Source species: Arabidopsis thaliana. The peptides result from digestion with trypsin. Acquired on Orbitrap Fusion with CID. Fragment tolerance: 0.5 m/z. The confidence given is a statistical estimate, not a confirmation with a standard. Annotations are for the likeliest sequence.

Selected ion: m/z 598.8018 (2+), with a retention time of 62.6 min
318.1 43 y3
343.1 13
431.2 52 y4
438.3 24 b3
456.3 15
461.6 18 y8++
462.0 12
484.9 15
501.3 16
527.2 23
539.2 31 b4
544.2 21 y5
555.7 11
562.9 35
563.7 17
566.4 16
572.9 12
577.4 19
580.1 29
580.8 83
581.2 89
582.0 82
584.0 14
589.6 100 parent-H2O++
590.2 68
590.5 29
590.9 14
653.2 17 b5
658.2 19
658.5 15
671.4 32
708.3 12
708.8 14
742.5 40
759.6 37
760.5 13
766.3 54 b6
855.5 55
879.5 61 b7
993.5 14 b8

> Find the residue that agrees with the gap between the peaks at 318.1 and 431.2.
Difference 113.1, in line with leucine or isoleucine (L/I) (residue mass 113.1).

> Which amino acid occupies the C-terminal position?
Lysine [K].

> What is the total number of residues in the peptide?
Residue count: 10.

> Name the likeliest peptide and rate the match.
1) [-17.0265]-QYYTNLLNGK	high, 99%

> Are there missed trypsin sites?
No missed cleavages.